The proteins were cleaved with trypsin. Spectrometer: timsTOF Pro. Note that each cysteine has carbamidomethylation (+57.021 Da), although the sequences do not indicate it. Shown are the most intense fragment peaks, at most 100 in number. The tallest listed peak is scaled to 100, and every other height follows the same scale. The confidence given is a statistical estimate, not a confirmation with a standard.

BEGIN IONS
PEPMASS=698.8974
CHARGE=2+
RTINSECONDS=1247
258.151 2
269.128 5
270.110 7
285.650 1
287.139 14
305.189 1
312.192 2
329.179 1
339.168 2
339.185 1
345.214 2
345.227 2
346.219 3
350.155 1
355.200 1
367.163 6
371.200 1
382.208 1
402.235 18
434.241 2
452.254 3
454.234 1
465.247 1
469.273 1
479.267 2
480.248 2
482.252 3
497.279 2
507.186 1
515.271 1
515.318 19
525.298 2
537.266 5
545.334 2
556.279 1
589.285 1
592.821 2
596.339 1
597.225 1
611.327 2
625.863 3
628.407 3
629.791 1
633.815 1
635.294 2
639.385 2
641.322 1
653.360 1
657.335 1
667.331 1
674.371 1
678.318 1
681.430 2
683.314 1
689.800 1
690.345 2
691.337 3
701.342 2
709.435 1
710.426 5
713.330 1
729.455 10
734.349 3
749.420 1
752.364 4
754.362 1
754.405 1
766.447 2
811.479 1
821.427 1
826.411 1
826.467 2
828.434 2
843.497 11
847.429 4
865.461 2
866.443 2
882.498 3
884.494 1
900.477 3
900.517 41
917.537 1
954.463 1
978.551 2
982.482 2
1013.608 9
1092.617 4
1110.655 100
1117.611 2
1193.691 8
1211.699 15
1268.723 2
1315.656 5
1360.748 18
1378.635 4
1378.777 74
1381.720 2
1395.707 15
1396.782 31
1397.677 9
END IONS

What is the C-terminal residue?
Lysine, K.

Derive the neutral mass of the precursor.
Multiplying (m/z − 1.00728) by 2 gives a neutral mass of 1395.780 Da.

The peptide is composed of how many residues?
Residue count: 14.

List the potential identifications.
QGTPLGNTILGPTK
Estimated probability: 99%

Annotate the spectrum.
- y11+, 1110.66
- y9+, 900.52
- parent+, 1396.78
- y5+, 515.32
- y4+, 402.24
- y12+, 1211.70
- b3+, 287.14
- y8+, 843.50
- y7+, 729.46
- y10+, 1013.61
- y12-H2O+, 1193.69
- b3-NH3+, 270.11
- b4-NH3+, 367.16
- b6-NH3+, 537.27
- b3-H2O+, 269.13
- b8-NH3+, 752.36
- y13-H2O++, 625.86
- y6+, 628.41
- y9-H2O+, 882.50
- int TPL, 312.19
- b5-H2O+, 479.27
- y3+, 345.21
- y13+, 1268.72
- b5+, 497.28
- b5-NH3+, 480.25
- y8-NH3+, 826.47
- int PLGN, 382.21
- int PLGNTI, 596.34

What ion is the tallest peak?
What appears at m/z 1110.655 is y11+, namely the last 11 residues (PLGNTILGPTK), charge 1+.

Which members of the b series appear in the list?
b3 and b5.

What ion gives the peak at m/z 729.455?
m/z 729.455 represents y7+, namely the last 7 residues (TILGPTK), charge 1+.